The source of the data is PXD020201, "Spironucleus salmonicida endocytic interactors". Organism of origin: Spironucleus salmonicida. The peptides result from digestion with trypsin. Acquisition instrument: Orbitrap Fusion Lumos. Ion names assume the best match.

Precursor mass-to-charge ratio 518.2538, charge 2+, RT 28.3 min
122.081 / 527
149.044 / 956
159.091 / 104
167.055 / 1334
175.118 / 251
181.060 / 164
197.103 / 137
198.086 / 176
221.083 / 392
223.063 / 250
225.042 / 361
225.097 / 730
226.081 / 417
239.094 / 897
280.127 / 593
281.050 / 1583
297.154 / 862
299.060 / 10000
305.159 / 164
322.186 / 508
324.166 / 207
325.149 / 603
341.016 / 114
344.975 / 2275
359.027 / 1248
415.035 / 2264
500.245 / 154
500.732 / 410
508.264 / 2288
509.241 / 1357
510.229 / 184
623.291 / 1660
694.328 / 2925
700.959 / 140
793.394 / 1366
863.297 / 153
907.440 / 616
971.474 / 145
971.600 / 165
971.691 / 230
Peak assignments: y1 175.118 | y2 322.186 | y3 508.264 | y4 623.291 | y5 694.328 | y6 793.394 | y7 907.440 | y2-NH3 305.159 | b2-H2O 225.097 | b2-NH3 226.081 | b3-H2O 324.166 | b3-NH3 325.149 | b5-H2O 510.229 | p-H2O^2+ 509.241 | imm W 159.091
Best match: QNVADWFR (very high)
Chemical formula: C47H66N14O13
Calculated mass: 1034.4934 Da
Mass error: -0.3 ppm
Share of listed intensity explained: 34%
Bonds covered: 7 of 7
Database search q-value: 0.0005
Organism: Spironucleus salmonicida
Measured neutral mass: 1034.493 Da